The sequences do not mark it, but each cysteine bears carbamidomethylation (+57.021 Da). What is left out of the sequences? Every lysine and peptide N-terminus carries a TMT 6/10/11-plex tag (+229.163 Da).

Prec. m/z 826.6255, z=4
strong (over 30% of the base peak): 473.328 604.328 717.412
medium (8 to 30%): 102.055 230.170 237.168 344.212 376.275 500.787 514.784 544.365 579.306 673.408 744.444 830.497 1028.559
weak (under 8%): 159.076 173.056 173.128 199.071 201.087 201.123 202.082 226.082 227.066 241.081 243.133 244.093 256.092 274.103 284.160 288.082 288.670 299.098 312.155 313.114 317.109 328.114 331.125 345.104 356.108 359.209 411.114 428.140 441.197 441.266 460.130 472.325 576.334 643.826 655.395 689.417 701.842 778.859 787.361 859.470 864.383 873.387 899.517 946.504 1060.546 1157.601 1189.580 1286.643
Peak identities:
y2 473.328
b4 717.412
b3 604.328
b1 344.212
y3 544.365
y1 376.275
y2^2 237.168
intact tag 230.170
b5 830.497
y4 673.408
immonium E 102.055
y5 744.444
b7-H3PO4 1028.559
internal AE 201.087
a3 576.334
b6-H3PO4 899.517
b8-H3PO4 1157.601
a4 689.417
y6 859.470
internal SI-CO 173.128
internal ENS-H2O 313.114
b2 441.266
internal NS 202.082
internal EN 244.093
internal DG 173.056
internal EN-H2O 226.082
y8 1060.546
b9-H3PO4 1286.643
internal IE 243.133
y7 946.504
internal SI 201.123
internal DGD 288.082
internal DGDG 345.104
internal DAS-H2O 256.092
internal DAS 274.103
y9 1189.580
internal NSD-H2O 299.098
internal AS 159.076
internal NSD 317.109
y4-H2O 655.395
internal ENS 331.125
Peptide call: NPYLLS[Phospho]EEEDGDGDASIENSDAEAPK
Match probability: 0.99
Also possible: nothing close
Modifications: phosphorylation on S6 | Formula: C130[13C]8H214N31[15N]2O58P | Explained intensity: 82% | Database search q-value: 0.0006 | Source protein: Ribosome quality control complex subunit NEMF (Nemf, Q8CCP0)

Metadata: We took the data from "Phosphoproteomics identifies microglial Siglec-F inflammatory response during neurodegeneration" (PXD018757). Taxonomy: Mus musculus. The sample: method: TMT labelled, phosphopeptide enrichment, LC-MS/MS. Protease: trypsin. Fragmentation used: HCD.